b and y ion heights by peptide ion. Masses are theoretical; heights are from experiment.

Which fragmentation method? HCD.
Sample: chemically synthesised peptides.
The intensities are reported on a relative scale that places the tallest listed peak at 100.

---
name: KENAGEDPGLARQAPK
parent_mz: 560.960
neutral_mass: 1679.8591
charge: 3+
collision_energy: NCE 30
mz: [244.166,469.283,619.828,655.347,670.399,683.839,712.368,719.358,744.316,767.884,776.889,840.505,898.390,937.558]
intensity: [10,100,7,5,5,3,14,10,29,5,14,3,3,7]
ion: ["y2","y9++","y12++","y13++","y6","b13++","y14++","b14++","b7","b15++","y15++","y8","b9","y9"]

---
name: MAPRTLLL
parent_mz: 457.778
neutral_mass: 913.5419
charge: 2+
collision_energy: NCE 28
mz: [132.102,203.085,245.186,335.689,356.739,456.239,557.286,615.419,670.370,712.472,783.455]
intensity: [28,25,11,4,16,1,3,2,32,100,31]
ion: ["y1","b2","y2","b6++","y6++","b4","b5","y5","b6","y6","b7"]

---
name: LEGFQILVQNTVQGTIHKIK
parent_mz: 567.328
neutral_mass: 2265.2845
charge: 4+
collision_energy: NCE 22
mz: [147.113,243.134,447.224,456.265,462.785,489.288,512.319,526.982,562.843,564.677,575.282,607.363,619.864,675.393,683.894,688.366,707.400,733.428,789.970,796.504,801.451,846.512,900.519,924.562]
intensity: [1,7,2,10,2,14,9,12,14,3,24,2,43,29,80,50,1,100,32,1,30,7,5,2]
ion: ["y1","b2","b4","y12+++","y8++","y13+++","y9++","y14+++","y10++","y15+++","b5","y16+++","y11++","y18+++","y12++","b6","b19+++","y13++","y14++","y7","b7","y15++","b8","y8"]

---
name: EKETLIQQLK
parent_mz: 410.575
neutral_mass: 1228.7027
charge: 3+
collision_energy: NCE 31
mz: [147.113,258.145,258.661,260.197,315.203,387.187,388.255,488.235,516.314,601.319,629.398,714.403]
intensity: [36,26,4,35,11,19,25,24,100,39,75,3]
ion: ["y1","b2","y4++","y2","y5++","b3","y3","b4","y4","b5","y5","b6"]

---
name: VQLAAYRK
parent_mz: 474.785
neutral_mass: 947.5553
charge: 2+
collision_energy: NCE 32
mz: [228.134,341.218,425.251,466.277,537.314,608.352,721.436,849.494]
intensity: [61,8,5,7,17,50,100,13]
ion: ["b2","b3","y7++","y3","y4","y5","y6","y7"]

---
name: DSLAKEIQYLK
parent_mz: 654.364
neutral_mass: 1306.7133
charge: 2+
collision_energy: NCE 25
mz: [147.113,203.066,260.197,316.150,387.187,423.260,443.237,461.274,496.792,515.282,524.769,551.319,553.334,581.311,596.850,644.325,664.403,757.409,793.445,885.468,921.540,992.578,1048.531,1105.662,1161.615]
intensity: [56,13,35,38,38,27,13,11,37,5,20,16,50,4,100,18,23,15,47,20,40,30,23,3,18]
ion: ["y1","b2","y2","b3","b4","y3","b8++","y7++","y8++","b5","b9++","y4","y9++","b10++","y10++","b6","y5","b7","y6","b8","y7","y8","b9","y9","b10"]

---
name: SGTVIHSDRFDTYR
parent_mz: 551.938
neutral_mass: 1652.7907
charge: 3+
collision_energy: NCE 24
mz: [145.061,175.119,246.108,345.177,429.217,439.230,458.261,477.244,486.730,530.246,550.778,595.320,598.776,608.291,655.318,682.352,701.325,704.852,755.376,783.887,797.379]
intensity: [5,2,18,15,9,7,5,2,3,32,2,4,90,5,100,1,2,43,20,9,2]
ion: ["b2","y1","b3","b4","y6++","y3","b5","b9++","y7++","y8++","b10++","b6","y9++","b11++","y10++","b7","y5","y11++","y12++","y13++","b8"]

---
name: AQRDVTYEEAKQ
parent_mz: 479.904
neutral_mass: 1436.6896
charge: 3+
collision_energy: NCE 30
mz: [147.076,200.103,236.119,238.129,275.171,285.653,336.177,346.208,356.204,384.182,417.709,471.231,475.251,482.230,570.299,604.294,671.347,767.357,834.410,868.405,963.453]
intensity: [22,5,8,4,43,8,17,38,4,19,4,41,53,7,65,71,100,47,26,8,8]
ion: ["y1","b2","b4++","y4++","y2","b5++","b6++","y3","b3","y6++","b7++","b4","y4","b8++","b5","y5","b6","y6","b7","y7","b8"]

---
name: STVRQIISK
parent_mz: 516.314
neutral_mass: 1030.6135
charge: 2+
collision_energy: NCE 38
mz: [147.113,189.087,234.145,286.661,343.203,347.229,422.274,443.261,444.257,460.313,472.798,572.315,588.372,685.399,744.473,798.483,843.541,885.515]
intensity: [53,16,100,21,5,12,2,1,31,1,2,88,1,95,4,34,5,10]
ion: ["y1","b2","y2","b5++","b6++","y3","y7++","b8++","b4","y4","y8++","b5","y5","b6","y6","b7","y7","b8"]

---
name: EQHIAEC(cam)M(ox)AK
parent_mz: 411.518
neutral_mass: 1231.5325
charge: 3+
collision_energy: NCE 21
mz: [147.113,218.150,263.112,363.151,365.185,395.167,488.223,525.216,579.289,654.259,725.296]
intensity: [16,26,19,9,46,19,10,100,5,57,11]
ion: ["y1","y2","y4++","y6++","y3","b3","y8++","y4","b5","y5","y6"]

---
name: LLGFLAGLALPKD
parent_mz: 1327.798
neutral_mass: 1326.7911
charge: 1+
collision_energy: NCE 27
mz: [262.140,284.197,359.193,431.265,472.277,543.314,544.349,615.386,656.398,672.408,713.419,784.456,785.492,856.529,897.540,969.613,1044.609,1101.630]
intensity: [2,2,24,9,9,17,7,15,8,27,21,11,27,100,4,47,2,9]
ion: ["y2","b3","y3","b4","y4","y5","b5","b6","y6","b7","y7","y8","b8","b9","y9","b10","y10","y11"]

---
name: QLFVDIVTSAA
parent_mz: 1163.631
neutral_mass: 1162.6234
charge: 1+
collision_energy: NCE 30
mz: [242.150,349.172,389.218,448.240,488.287,561.324,603.314,716.398,815.466,916.514]
intensity: [100,4,69,1,23,2,95,46,13,4]
ion: ["b2","y4","b3","y5","b4","y6","b5","b6","b7","b8"]

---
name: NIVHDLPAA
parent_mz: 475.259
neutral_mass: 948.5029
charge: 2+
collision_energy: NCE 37
mz: [161.092,228.134,258.145,290.148,327.203,346.690,464.262,579.289,692.373,722.383,789.425,860.462]
intensity: [5,19,27,7,8,1,13,100,77,1,2,1]
ion: ["y2","b2","y3","b5++","b3","b6++","b4","b5","b6","y7","b7","b8"]

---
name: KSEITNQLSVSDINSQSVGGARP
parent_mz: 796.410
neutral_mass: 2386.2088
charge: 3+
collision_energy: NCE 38
mz: [116.071,216.134,272.172,337.179,345.177,400.230,401.209,457.252,458.261,501.267,556.320,559.309,643.352,673.352,771.411,801.410,858.443,914.494,972.486,1001.526,1085.570,1086.548,1100.595,1200.597,1287.629,1302.654]
intensity: [14,4,17,6,10,18,12,100,39,5,41,14,91,18,33,38,57,19,63,16,19,6,5,6,15,15]
ion: ["y1","b2","y2","b6++","b3","y4","b7++","y5","b4","b9++","y6","b5","y7","b6","y8","b7","y9","b8","y10","b9","y11","y21++","b10","y12","y13","b12"]